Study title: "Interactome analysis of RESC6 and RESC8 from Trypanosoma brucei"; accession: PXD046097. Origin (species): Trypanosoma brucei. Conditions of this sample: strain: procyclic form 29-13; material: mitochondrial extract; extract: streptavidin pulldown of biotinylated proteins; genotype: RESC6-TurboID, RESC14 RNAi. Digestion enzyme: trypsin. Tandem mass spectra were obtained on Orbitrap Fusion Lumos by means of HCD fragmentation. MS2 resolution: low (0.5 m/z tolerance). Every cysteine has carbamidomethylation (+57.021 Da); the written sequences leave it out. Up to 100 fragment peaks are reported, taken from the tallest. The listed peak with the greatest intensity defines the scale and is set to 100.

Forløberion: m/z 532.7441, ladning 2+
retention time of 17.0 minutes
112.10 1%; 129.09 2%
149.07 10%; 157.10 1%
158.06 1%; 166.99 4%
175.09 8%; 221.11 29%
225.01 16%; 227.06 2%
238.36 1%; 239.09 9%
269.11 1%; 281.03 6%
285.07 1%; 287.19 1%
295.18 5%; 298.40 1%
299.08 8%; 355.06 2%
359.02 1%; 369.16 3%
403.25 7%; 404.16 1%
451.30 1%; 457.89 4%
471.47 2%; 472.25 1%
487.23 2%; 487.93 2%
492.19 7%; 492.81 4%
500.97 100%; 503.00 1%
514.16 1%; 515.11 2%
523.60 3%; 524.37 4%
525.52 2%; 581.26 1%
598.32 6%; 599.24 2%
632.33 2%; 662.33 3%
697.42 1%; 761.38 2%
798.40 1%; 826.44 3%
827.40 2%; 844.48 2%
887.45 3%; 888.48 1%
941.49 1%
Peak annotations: 129.09 = a1 | 175.09 = y1 | 403.25 = y3 | 404.16 = y3 isotope | 662.33 = b6
Hits:
#1 RM[Oxidation]EGGDVER (0.95)
Mods: oxidation on M2 | Chemical formula: C40H69N15O17S | Theoretical neutral mass: 1063.4717 Da | Bonds covered: 2 of 8 | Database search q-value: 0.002 | Protein match: Uncharacterized protein (Tb10.26.0630, Q389K6) | Organism: Trypanosoma brucei | Stretches of unproven order: R1-D6, V7-E8